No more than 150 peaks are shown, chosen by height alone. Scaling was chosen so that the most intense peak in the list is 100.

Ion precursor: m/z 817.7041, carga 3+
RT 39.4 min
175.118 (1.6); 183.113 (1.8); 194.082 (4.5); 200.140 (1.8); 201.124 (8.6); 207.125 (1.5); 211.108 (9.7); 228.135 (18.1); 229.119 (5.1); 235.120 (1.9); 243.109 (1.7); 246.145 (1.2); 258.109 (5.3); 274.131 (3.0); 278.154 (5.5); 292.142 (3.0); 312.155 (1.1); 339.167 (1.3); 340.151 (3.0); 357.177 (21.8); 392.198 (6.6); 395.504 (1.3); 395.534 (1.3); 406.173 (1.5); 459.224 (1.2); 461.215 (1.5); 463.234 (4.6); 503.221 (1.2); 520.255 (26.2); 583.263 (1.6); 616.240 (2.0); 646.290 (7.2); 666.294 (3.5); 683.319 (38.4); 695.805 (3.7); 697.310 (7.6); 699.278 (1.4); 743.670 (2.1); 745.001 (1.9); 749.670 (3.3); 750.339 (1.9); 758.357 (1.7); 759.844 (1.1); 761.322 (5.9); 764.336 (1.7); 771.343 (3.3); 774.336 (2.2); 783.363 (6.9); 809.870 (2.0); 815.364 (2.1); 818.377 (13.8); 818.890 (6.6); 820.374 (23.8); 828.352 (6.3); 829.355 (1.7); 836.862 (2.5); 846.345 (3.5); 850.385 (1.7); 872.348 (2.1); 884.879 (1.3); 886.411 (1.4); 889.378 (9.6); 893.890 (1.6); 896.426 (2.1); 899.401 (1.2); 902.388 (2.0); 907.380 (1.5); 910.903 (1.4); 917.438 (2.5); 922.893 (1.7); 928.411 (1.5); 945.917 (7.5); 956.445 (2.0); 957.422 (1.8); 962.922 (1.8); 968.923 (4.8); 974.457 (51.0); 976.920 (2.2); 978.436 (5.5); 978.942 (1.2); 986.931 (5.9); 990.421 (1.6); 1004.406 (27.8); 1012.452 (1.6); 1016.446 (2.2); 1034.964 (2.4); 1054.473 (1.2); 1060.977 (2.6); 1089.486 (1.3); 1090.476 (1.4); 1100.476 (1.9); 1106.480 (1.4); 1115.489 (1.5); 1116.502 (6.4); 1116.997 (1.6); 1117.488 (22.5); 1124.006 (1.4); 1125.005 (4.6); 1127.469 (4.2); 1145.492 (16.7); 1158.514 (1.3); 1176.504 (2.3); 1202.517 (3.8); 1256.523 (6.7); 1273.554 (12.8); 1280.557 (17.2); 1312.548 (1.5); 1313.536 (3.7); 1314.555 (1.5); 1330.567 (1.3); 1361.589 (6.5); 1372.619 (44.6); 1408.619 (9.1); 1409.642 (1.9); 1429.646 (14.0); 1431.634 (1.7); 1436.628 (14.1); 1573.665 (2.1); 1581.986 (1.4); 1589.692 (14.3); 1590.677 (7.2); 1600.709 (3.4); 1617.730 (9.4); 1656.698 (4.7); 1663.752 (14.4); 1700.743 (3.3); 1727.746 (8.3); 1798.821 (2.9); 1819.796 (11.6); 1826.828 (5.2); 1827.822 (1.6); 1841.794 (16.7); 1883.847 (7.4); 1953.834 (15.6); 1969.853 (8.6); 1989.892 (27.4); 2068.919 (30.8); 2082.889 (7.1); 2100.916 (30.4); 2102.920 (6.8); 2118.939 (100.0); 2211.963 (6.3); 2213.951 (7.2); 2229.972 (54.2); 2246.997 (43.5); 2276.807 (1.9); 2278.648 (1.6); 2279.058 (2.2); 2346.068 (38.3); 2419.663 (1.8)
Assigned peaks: 200.140 is a2+; 211.108 is b2-NH3+; 228.135 is b2+; 243.109 is internal GAN; 278.154 is y2+; 292.142 is internal GPH; 339.167 is b3-H2O+; 340.151 is b3-NH3+; 357.177 is b3+; 392.198 is y3+; 406.173 is internal YGAN; 459.224 is y8++; 463.234 is y4+; 520.255 is y5+; 616.240 is internal PMNASD; 666.294 is y6-NH3+; 683.319 is y6+; 820.374 is y7+; 889.378 is y16++; 917.438 is y8+; 957.422 is y9-NH3+; 962.922 is y17++; 974.457 is y9+; 1089.486 is y10+; 1158.514 is y11-H2O+; 1176.504 is y11+; 1361.589 is y13+; 1589.692 is y15+
Rank 1: VQEVAFM(cam)PMNASDGPHYGANMK, 85%
PTMs: carbamidomethylation on M7
Elemental formula: C105H159N29O33S3
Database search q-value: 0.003
Protein: 34 kDa membrane antigen (tpd, A0A0B7H054)
Neutral mass: 2450.090 Da
Order not shown by the fragments: V1-Q2, V4-A5, P8-M9, N10-A11, M21-K22

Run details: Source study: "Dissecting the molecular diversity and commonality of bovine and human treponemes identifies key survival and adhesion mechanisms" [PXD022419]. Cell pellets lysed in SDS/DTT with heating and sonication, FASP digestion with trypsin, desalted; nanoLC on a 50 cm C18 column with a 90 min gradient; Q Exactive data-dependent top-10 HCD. Conditions of this sample: organism: Treponema phagedenis; material: cell pellet. For digestion, trypsin was used. Measurements were performed with Q Exactive as the instrument.